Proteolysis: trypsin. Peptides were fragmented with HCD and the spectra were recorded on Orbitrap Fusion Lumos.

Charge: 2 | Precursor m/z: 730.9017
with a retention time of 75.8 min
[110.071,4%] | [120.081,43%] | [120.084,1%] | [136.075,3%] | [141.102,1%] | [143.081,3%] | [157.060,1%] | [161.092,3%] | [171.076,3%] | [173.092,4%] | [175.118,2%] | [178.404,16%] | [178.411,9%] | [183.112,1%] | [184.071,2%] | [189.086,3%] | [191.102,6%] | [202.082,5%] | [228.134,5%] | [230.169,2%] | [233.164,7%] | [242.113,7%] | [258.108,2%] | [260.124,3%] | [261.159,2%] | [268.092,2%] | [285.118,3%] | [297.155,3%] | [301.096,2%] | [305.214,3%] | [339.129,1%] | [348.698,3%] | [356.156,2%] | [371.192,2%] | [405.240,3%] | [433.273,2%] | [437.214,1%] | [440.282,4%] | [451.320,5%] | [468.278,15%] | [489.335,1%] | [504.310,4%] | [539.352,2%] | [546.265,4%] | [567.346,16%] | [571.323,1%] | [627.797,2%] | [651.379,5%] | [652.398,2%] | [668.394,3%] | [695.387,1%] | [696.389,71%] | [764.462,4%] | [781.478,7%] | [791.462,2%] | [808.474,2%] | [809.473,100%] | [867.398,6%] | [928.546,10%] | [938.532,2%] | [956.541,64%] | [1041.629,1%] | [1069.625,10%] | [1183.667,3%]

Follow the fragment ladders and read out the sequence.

The uncharged mass of the precursor at m/z 730.9017 (2+) is 1459.789 Da.

The b series goes from the N-terminus, and its starting value is a proton (1.007):
b1 468.278: +467.271 = Y with the terminal +304.21
b2 567.346: +99.068 = V
b3 696.389: +129.043 = E
b4 809.473: +113.084 = L/I
b5 956.541: +147.068 = F
b6 1069.625: +113.084 = L/I
b7 1183.667: +114.042 = N
Step from the last b ion to MH+ less water: 259.12 = maybe C(+57.02) + V, or M + Q; order not shown

Putting the steps together: (+304.21)-YVELFLN(259.12 Da). This is not a full sequence. I and L are not distinguished.

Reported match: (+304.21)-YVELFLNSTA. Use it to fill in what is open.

Gap 259.12 -> STA (259.117)
Its calculated mass is 1459.788 Da, and the precursor gives 1459.789.

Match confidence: almost certain, 99%
Peak labels:
| m/z | ion |
|---|---|
| 191.102 | y2 |
| 468.278 | b1 |
| 567.346 | b2 |
| 696.389 | b3 |
| 809.473 | b4 |
| 956.541 | b5 |
| 1069.625 | b6 |
| 1183.667 | b7 |
| 173.092 | y2-H2O |
| 260.124 | y3-H2O |
| 791.462 | b4-H2O |
| 938.532 | b5-H2O |
| 440.282 | a1 |
| 539.352 | a2 |
| 668.394 | a3 |
| 781.478 | a4 |
| 928.546 | a5 |
| 1041.629 | a6 |
| 161.092 | internal ST-CO |
| 171.076 | internal ST-H2O |
| 184.071 | internal NS-H2O |
| 189.086 | internal ST |
| 202.082 | internal NS |
| 228.134 | internal LN |
| 233.164 | internal LF-CO |
| 261.159 | internal LF |
| 120.081 | immonium F |
| 136.075 | immonium Y |
| 305.214 | whole tag |